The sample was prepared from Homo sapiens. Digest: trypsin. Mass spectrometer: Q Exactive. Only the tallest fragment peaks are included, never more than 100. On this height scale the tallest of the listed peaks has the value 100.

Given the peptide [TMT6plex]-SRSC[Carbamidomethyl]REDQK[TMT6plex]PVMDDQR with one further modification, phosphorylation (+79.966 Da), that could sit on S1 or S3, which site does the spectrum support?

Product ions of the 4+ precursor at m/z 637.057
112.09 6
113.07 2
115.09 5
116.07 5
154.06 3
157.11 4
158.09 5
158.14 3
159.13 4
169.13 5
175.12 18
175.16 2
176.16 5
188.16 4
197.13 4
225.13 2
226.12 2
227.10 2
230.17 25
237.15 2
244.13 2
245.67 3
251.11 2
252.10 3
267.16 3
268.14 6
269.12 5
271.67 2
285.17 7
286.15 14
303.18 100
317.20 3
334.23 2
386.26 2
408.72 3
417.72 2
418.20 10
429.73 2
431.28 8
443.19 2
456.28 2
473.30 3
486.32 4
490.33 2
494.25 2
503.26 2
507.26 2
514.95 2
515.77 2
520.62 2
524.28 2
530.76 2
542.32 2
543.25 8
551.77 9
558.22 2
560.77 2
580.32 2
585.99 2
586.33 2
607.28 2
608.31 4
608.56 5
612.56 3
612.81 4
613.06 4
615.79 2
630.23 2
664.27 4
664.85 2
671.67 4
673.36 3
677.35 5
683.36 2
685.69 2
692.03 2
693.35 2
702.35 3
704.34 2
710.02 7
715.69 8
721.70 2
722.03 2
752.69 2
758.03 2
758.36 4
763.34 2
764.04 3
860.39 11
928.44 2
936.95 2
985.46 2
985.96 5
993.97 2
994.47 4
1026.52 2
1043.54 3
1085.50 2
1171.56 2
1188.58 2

The location is S3: [TMT6plex]-SRS[Phospho]C[Carbamidomethyl]REDQK[TMT6plex]PVMDDQR. What is seen for b2(2+) at 237.15, b1 at 317.20 and b2 at 473.30 fits S3 and does not fit S1.

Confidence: 99%
Annotated peaks: 175.12 y1 | 303.18 y2 | 418.20 y3 | 664.27 y5 | 763.34 y6 | 860.39 y7 | 673.36 y9(2+) | 317.20 b1 | 473.30 b2 | 237.15 b2(2+) | 157.11 y1-H2O | 158.09 y1-NH3 | 285.17 y2-H2O | 286.15 y2-NH3 | 664.85 y9-NH3(2+) | 456.28 b2-NH3 | 542.32 b3-H3PO4 | 271.67 b3-H3PO4(2+) | 702.35 b4-H3PO4 | 429.73 b5-H3PO4(2+) | 494.25 b6-H3PO4(2+) | 551.77 b7-H3PO4(2+) | 615.79 b8-H3PO4(2+) | 612.56 prec-H3PO4(4+) | 169.13 internal PV-CO | 197.13 internal PV | 443.19 internal PVMD | 486.32 internal QK[TMT6plex] | 558.22 internal PVMDD | 112.09 imm R-NH3 | 230.17 tag ion | 612.81 prec-H3PO4(4+) isotope | 613.06 prec-H3PO4(4+) 2nd isotope